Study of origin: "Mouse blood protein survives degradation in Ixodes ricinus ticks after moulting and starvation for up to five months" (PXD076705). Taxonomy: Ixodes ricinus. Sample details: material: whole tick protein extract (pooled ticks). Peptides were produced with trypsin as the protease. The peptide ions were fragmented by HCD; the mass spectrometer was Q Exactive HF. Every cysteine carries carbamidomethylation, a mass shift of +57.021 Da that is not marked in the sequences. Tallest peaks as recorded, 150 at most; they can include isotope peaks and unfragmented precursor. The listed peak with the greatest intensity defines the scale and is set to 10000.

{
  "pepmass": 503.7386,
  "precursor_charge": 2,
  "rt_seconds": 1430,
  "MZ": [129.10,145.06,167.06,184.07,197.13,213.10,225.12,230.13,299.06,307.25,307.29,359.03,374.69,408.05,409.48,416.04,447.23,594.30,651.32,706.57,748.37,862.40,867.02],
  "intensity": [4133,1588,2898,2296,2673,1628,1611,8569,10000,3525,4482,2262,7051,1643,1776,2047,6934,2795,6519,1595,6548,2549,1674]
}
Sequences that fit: {"GSGGPGFGQSR": "confident, 99%"}
Chemical formula: C41H63N15O15
Monoisotopic mass: 1005.4628 Da
Precursor mass error: -0.2 ppm
Bond coverage: 5 of 10
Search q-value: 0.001
Residues whose order the peaks leave open: G1-S2, G8-R11
Peak identities: {"145.06": "b2", "184.07": "b3-H2O", "374.69": "y7²⁺", "447.23": "y4", "594.30": "y5", "651.32": "y6", "748.37": "y7"}